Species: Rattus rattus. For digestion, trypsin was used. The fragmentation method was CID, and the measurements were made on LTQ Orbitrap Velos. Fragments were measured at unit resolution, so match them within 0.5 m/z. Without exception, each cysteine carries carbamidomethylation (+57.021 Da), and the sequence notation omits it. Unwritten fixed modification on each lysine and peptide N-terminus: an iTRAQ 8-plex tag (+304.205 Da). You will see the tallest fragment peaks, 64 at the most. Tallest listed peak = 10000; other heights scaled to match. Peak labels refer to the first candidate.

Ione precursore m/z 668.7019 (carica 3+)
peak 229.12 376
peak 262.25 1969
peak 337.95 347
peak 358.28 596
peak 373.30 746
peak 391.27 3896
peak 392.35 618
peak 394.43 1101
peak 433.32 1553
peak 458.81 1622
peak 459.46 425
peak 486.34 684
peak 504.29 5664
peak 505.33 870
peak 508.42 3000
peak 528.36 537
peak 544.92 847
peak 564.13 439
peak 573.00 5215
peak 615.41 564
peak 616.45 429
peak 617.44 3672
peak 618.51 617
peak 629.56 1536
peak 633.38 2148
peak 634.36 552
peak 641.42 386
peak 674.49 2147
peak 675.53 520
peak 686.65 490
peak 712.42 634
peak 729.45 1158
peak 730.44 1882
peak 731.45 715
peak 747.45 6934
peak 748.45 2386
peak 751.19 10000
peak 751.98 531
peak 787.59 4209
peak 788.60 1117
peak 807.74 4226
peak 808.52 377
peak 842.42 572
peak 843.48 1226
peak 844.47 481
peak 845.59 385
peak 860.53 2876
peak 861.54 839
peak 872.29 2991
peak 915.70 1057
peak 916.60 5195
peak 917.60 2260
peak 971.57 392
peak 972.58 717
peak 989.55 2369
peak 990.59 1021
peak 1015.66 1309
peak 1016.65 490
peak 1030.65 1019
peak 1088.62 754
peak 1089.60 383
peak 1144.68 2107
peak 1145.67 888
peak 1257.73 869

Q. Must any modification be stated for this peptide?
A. No reportable modification.

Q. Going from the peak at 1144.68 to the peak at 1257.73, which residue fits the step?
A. The spacing comes out at 113.05. That corresponds to leucine or isoleucine (L/I), residue mass 113.08.

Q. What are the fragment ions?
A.
262.25	y2
391.27	y3
504.29	y4
633.38	y5
747.45	y6
860.53	y7
989.55	y8
1088.62	y9
544.92	y9++
433.32	b1
617.44	b3
674.49	b4
787.59	b5
394.43	b5++
916.60	b6
458.81	b6++
1015.66	b7
508.42	b7++
1144.68	b8
573.00	b8++
1257.73	b9
629.56	b9++
686.65	b10++
807.74	b12++
872.29	b13++
915.70	b14++
373.30	y3-H2O
615.41	y5-H2O
729.45	y6-H2O
730.44	y6-NH3
843.48	y7-NH3
971.57	y8-H2O
972.58	y8-NH3
751.19	y13++ or b11++
392.35	y3 iso1
505.33	y4 iso1
618.51	b3 iso1
634.36	y5 iso1
675.53	b4 iso1
731.45	y6-NH3 iso1
748.45	y6 iso1
788.60	b5 iso1
844.47	y7-NH3 iso1
861.54	y7 iso1
917.60	b6 iso1
990.59	y8 iso1
1016.65	b7 iso1
1089.60	y9 iso1
1145.67	b8 iso1

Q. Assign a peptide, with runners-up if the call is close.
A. QAIGIEVELNEIESR
Certainty: 0.99
Competing matches: none in contention